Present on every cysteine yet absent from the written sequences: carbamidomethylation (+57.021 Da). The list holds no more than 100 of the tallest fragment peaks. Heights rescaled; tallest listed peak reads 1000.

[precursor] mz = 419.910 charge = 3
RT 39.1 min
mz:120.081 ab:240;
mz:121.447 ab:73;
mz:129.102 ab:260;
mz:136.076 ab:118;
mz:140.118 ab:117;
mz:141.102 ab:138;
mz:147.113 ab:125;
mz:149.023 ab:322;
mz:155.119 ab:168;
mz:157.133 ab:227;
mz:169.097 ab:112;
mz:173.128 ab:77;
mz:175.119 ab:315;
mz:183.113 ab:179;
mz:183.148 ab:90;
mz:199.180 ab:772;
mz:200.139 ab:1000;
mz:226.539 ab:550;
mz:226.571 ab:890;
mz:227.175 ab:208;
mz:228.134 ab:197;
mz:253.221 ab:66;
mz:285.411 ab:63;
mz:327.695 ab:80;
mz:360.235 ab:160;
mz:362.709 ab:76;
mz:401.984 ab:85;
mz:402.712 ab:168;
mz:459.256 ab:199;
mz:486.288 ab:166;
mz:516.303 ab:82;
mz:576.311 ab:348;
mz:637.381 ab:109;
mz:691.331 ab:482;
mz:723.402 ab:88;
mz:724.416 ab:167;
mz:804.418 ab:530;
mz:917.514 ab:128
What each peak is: y1 175.12 | y3 360.24 | y5 576.31 | y6 691.33 | y7 804.42 | y7²⁺ 402.71 | y8 917.51 | y8²⁺ 459.26 | b2 228.13 | a2 200.14
What it could be:
- NILLLDSEGKR: 99%
Modifications: none; Molecular formula: C54H96N16O18; Monoisotopic mass: 1256.7089 Da; Explained intensity: 38%; Bonds covered: 7 of 10; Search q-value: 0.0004; Residues whose order the peaks leave open: N1-I2, S7-E8, G9-K10

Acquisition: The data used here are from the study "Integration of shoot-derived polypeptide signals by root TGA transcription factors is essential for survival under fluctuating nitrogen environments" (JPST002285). Species: Arabidopsis thaliana. Proteolysis was carried out with trypsin. Mass spectrometer Orbitrap Exploris 480, fragmentation HCD.